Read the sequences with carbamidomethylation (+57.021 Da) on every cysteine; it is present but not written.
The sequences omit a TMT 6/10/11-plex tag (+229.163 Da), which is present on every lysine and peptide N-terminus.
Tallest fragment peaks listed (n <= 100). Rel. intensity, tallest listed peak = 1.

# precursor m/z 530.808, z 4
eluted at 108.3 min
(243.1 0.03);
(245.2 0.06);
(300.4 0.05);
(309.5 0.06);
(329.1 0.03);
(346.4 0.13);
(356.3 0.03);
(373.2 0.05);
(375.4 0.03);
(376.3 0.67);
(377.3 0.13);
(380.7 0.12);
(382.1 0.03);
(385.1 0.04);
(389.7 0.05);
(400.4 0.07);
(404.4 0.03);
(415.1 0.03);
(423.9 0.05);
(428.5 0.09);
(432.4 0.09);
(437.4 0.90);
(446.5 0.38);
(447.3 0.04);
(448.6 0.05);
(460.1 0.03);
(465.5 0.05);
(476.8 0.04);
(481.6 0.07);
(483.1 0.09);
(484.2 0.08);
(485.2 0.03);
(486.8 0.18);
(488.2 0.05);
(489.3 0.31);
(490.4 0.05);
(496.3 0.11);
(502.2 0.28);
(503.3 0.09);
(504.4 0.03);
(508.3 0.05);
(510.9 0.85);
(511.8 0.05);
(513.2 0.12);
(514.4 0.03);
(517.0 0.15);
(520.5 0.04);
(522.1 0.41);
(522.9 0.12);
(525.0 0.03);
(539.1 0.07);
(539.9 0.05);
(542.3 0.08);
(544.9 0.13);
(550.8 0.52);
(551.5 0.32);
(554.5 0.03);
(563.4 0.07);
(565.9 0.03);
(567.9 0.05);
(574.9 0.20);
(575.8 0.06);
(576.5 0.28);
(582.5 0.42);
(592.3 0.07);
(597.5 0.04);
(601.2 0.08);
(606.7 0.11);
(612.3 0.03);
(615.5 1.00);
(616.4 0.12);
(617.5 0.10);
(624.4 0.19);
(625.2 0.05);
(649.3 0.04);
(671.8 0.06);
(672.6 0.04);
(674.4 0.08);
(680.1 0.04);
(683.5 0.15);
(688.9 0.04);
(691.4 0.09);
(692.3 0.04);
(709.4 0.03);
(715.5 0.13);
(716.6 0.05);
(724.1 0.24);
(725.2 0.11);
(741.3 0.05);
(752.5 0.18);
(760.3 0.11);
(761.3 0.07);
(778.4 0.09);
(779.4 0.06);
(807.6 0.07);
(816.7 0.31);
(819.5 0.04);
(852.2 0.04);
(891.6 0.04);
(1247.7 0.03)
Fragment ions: 376.3 [y_1 +K], 489.3 [y_2 +L], 437.4 [y_6^2], 486.8 [y_7^2 +V], 522.1 [y_8^2 +A], 550.8 [y_9^2 +G], 615.5 [y_10^2 +E], 715.5 [y_12^2 +SL], 400.4 [b_2 +GI], 563.4 [b_3 +Y], 691.4 [b_4 +Q], 346.4 [b_4^2], 778.4 [b_5 +S], 891.6 [b_6 +L], 446.5 [b_6^2], 510.9 [b_7^2 +E], 574.9 [b_9^2 +GA], 1247.7 [b_10 +V], 624.4 [b_10^2], 724.1 [b_12^2 +QA], 752.5 [b_13^2 +G], 816.7 [b_14^2 +Q], 760.3 [b_5-H2O], 377.3 [y_1 M+1], 490.4 [y_2 M+1], 692.3 [b_4 M+1]
Ranked matches:
1. GIYQSLEGAVQAGQLK [almost certain, 99%]
Modifications: only the fixed ones
Monoisotopic mass: 2119.2043 Da
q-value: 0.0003
From protein: Plectin (PLEC, Q15149)
Position in protein: 478-493
Organism: Homo sapiens
Observed mass: 2119.203 Da

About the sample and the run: The sample is from Homo sapiens. The sample: fraction: 18. Protein cleavage by trypsin. Spectra were acquired by CID fragmentation; the instrument was Orbitrap Fusion Lumos. Expect fragment mass errors of up to 0.5 m/z.